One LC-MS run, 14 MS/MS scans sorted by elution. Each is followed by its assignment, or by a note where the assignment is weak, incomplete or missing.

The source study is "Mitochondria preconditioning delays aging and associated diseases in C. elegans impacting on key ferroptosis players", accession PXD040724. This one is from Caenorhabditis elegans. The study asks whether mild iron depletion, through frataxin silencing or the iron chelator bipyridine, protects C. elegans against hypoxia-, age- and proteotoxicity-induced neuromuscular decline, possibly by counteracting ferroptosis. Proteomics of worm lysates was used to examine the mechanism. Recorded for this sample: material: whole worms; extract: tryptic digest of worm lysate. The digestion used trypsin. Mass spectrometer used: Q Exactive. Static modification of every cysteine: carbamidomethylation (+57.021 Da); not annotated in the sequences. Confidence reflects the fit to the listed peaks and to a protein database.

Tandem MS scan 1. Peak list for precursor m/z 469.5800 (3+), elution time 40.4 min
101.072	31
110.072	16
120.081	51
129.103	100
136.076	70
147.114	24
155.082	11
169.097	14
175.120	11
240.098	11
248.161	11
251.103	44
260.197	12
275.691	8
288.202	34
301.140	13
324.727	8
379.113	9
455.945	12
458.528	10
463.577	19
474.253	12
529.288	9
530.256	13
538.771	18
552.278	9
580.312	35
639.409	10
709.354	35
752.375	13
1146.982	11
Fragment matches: -
Top hit: no confident match

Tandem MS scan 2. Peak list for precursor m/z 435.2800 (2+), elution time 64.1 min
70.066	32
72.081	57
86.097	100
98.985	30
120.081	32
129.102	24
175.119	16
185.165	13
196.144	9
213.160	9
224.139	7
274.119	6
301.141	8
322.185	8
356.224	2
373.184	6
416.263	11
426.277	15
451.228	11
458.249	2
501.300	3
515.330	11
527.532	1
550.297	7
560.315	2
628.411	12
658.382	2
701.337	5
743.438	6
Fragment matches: 175.119 [y1] | 416.263 [y3] | 515.330 [y4] | 628.411 [y5] | 224.139 [b2-H2O] | 426.277 [prec-H2O++] | 185.165 [internal LV-CO] | 213.160 [internal LV] | 72.081 [immonium V] | 86.097 [immonium L/I]
Top hit: QLLVIQR - moderate

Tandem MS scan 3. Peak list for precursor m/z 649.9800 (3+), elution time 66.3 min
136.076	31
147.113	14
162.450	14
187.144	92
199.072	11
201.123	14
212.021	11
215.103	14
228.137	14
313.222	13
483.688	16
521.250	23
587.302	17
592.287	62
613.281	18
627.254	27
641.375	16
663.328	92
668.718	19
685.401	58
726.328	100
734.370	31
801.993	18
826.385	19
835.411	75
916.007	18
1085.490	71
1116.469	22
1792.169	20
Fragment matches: -
Top hit: unknown

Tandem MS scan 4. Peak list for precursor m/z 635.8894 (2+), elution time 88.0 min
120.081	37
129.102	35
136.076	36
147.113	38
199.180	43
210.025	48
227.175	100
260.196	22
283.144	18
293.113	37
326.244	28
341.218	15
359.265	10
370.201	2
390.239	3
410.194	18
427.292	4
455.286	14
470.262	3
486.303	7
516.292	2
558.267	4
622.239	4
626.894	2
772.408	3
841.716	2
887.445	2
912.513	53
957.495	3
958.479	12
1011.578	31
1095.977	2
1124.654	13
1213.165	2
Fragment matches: 147.113 [y1] | 260.196 [y2] | 359.265 [y3] | 912.513 [b8] | 1011.578 [b9] | 1124.654 [b10] | 129.102 [y1-H2O] | 390.239 [b7-H2O++]
Top hit: LRETILADVIK - very weak or IILNVDPFVLK - very weak
The evidence is split between these peptides.

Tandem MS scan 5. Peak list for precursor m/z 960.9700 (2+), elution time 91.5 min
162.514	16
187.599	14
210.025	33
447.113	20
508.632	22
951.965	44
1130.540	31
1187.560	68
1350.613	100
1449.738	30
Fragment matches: 1449.738 [y12] | 1130.540 [b10] | 951.965 [prec-H2O++]
Top hit: QDMPPKGGYRAFNFHR - weak

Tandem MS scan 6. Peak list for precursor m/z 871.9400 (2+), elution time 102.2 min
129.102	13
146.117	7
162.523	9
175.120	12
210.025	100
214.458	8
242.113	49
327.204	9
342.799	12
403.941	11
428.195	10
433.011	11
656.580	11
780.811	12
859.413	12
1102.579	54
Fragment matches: 175.120 [y1] | 1102.579 [y9] | 242.113 [b2] | 428.195 [b3]
Top hit: [Acetyl]-AQWNVSQEDKNLLR - weak

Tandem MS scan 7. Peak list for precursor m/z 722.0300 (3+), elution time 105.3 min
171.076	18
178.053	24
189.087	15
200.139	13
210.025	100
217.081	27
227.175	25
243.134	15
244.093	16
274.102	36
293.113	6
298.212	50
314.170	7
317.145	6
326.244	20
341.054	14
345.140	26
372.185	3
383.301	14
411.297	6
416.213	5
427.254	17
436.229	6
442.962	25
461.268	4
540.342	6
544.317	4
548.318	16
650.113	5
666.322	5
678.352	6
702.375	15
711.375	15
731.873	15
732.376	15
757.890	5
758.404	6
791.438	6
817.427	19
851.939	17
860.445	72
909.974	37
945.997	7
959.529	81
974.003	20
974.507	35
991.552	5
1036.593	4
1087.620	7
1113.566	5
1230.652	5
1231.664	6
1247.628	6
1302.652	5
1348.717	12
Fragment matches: -
Top hit: no confident match

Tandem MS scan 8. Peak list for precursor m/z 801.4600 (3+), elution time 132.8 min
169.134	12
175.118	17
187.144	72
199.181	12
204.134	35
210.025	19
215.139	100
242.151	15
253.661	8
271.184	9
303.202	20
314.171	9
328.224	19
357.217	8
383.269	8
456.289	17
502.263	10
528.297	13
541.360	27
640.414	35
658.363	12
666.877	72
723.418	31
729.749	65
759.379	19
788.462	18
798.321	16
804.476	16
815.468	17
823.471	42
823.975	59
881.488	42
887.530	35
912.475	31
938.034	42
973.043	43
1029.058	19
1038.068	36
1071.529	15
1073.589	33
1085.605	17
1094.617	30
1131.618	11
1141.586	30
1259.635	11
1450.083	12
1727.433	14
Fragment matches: -
Top hit: no peptide assigned

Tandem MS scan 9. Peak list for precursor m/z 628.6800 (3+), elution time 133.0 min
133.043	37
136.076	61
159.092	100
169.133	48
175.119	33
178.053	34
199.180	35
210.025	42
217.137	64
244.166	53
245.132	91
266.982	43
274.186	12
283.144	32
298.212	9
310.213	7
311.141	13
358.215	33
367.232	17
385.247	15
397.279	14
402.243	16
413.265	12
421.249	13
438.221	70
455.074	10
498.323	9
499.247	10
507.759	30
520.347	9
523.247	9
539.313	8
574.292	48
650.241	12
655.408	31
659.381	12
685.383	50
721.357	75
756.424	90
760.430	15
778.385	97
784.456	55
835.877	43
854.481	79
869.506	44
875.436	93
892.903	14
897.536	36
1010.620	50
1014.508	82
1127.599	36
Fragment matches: -
Top hit: no peptide assigned

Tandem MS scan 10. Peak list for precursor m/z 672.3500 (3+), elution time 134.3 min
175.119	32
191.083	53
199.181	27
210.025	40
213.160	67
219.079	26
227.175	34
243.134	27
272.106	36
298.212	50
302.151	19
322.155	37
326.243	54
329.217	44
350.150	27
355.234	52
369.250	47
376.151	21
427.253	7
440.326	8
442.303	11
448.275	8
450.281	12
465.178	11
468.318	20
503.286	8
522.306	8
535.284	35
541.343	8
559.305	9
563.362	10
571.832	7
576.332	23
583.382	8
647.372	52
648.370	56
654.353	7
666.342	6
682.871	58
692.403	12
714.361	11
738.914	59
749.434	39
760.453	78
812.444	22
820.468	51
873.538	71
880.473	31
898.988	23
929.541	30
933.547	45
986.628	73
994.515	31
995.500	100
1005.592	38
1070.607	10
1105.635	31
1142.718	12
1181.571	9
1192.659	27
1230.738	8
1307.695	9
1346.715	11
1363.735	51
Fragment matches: -
Top hit: no peptide assigned

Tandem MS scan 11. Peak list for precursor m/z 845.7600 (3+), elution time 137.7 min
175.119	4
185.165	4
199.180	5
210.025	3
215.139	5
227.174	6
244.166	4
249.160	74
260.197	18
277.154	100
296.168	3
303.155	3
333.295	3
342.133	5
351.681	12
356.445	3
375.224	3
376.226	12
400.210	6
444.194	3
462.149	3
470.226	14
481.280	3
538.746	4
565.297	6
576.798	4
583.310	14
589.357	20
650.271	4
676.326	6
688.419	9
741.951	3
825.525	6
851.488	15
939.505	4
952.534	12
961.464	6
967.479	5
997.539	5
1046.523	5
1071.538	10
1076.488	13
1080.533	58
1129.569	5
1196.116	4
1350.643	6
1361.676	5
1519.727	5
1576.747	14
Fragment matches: -
Top hit: not identified

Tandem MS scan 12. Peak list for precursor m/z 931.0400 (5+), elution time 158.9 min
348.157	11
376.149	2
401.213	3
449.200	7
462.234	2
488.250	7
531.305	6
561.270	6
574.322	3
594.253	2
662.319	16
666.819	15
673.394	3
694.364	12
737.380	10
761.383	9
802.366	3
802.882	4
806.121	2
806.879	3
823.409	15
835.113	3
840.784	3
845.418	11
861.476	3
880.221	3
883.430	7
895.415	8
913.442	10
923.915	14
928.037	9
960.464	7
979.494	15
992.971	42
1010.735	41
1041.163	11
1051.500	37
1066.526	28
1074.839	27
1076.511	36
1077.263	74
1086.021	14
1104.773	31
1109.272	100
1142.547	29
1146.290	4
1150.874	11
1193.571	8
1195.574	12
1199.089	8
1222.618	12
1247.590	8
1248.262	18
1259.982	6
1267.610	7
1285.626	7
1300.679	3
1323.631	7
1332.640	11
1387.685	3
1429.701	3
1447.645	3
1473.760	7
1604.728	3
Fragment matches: -
Top hit: no confident match

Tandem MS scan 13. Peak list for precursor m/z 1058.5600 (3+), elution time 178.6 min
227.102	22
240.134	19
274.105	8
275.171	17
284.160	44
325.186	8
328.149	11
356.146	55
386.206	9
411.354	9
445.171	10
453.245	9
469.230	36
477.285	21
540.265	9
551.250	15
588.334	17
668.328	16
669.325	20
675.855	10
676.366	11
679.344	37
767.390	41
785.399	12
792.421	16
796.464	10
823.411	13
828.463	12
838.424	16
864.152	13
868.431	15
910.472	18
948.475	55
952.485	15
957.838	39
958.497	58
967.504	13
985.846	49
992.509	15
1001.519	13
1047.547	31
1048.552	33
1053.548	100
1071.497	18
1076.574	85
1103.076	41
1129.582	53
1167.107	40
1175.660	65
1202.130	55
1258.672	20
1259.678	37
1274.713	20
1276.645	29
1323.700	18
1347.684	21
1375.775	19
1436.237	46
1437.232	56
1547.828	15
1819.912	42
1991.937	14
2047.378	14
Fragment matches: -
Top hit: none found

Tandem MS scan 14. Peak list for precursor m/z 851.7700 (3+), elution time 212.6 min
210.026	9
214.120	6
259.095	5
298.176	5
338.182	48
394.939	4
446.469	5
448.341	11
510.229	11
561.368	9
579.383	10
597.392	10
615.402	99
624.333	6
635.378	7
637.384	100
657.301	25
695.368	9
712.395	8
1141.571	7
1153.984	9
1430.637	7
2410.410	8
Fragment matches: -
Top hit: not identified